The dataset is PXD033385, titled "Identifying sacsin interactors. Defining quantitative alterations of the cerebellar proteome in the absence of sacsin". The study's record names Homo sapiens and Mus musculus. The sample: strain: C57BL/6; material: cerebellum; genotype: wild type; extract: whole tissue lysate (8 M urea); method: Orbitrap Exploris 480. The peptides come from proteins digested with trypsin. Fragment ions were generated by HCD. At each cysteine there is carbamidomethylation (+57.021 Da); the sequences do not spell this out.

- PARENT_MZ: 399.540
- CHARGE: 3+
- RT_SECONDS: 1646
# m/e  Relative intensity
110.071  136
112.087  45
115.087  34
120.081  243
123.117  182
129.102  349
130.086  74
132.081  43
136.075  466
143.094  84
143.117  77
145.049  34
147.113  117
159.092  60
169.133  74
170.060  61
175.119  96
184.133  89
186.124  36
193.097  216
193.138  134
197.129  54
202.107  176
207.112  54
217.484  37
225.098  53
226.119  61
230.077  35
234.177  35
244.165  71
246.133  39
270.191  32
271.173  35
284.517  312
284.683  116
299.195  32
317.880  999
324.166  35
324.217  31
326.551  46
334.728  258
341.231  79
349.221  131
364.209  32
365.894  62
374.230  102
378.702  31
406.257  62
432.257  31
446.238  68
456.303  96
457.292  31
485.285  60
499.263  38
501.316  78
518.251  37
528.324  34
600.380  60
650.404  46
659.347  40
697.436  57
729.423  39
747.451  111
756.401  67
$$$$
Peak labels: 147.113 -> y1 | 650.404 -> y5 | 747.451 -> y6 | 374.230 -> y6++ | 129.102 -> y1-H2O | 130.086 -> y1-NH3 | 193.097 -> a2 | 112.087 -> imm. R-NH3 | 120.081 -> imm. F | 136.075 -> imm. Y
What it could be: {"GYDNPSFLRK": "90%"}
Modifications: none; Chemical formula: C54H81N15O16; Calculated monoisotopic mass: 1195.5986 Da; Share of listed intensity explained: 27%; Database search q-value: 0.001; Precursor neutral mass: 1195.598 Da